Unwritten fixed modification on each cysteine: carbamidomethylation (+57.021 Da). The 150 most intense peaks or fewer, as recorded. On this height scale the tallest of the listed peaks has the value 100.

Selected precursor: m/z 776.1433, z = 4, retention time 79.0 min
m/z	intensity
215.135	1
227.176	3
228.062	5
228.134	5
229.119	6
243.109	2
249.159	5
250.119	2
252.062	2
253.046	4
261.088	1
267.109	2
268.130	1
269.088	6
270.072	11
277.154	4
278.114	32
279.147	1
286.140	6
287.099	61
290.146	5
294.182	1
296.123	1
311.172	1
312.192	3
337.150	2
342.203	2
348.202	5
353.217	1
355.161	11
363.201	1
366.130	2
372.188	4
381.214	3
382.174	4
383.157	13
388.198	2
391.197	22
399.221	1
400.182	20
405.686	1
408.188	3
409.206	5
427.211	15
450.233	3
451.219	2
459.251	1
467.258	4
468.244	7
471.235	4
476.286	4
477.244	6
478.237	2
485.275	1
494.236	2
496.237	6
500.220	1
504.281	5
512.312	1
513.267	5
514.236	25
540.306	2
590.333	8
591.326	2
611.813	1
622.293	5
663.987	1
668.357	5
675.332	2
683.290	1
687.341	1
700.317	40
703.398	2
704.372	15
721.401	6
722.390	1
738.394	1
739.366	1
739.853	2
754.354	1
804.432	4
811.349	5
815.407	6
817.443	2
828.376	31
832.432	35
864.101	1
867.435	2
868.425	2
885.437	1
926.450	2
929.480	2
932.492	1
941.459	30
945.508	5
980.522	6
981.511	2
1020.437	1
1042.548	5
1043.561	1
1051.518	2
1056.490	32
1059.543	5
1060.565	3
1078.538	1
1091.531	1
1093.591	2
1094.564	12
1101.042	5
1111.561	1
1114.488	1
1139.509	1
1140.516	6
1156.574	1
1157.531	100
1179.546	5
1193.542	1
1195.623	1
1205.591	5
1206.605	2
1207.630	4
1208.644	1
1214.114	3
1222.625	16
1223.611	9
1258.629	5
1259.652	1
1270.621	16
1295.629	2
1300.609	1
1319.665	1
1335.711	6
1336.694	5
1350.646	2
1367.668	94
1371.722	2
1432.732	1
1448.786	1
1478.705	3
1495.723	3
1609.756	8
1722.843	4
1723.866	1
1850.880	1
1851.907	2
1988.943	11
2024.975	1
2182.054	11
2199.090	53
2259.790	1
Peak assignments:
227.176 internal-LL
228.134 internal-NI
229.119 internal-DL
243.109 internal-NQ
249.159 internal-LY-CO
250.119 internal-YN-CO
267.109 internal-HE
269.088 b3-H2O
270.072 b3-NH3
277.154 internal-LY
278.114 internal-YN
286.140 internal-GDL
287.099 b3
290.146 y2
294.182 internal-PIT-H2O
312.192 internal-PIT
342.203 internal-DLL
348.202 internal-PIH
372.188 a4
382.174 b4-H2O
383.157 b4-NH3
391.197 internal-LYN
399.221 internal-GDLL
400.182 b4
405.686 y6-H2O 2+
427.211 y3
471.235 y7 2+
477.244 internal-PIHE
485.275 a5
494.236 internal-HELN
496.237 b5-NH3
504.281 internal-LLYN
513.267 b5
514.236 y4
540.306 internal-PITDL
590.333 internal-PIHEL
668.357 internal-PITDLQ
675.332 y11-H2O 2+
683.290 y5-NH3
700.317 y5
704.372 internal-PIHELN
739.366 y12-H2O 2+
739.853 y12-NH3 2+
811.349 y6-NH3
828.376 y6
885.437 b8-H2O
926.450 y15 2+
941.459 y7
1051.518 y17 2+
1056.490 y8
1091.531 y18-NH3 2+
1139.509 y9-H2O
1140.516 y9-NH3
1156.574 y19 2+
1157.531 y9
1270.621 y10
1350.646 y11-NH3
1367.668 y11
1478.705 y12-NH3
1495.723 y12
1609.756 y13
1722.843 y14
1851.907 y15
1988.943 y16
2182.054 y18-NH3
2199.090 y18
Proposed sequence: NGDLLYNIPIHELNQPITDLQWSHDR
Probability: 99%
Other possibilities: none
Mods: none | Precursor error: +2.4 ppm | Share of listed intensity explained: 74% | Bonds covered: 21 of 25 | Source protein: Eukaryotic translation initiation factor 3 subunit I (TIF34, A0A8S9A240) | Protein positions: 178-203 | Species: Sordaria macrospora | Order not fixed by the main ion series: N1-D3, Y6-N7, D25-R26

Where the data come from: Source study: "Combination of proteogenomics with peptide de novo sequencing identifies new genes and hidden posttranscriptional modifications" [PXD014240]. Taxon: Sordaria macrospora. Sample details: strain: R19027 (wild type); genotype: wild type; genome: PRJNA391581; material: mycelium; time: 7 days; medium: BMM liquid medium; method: trypsin digestion, pH 8. The digestion used trypsin.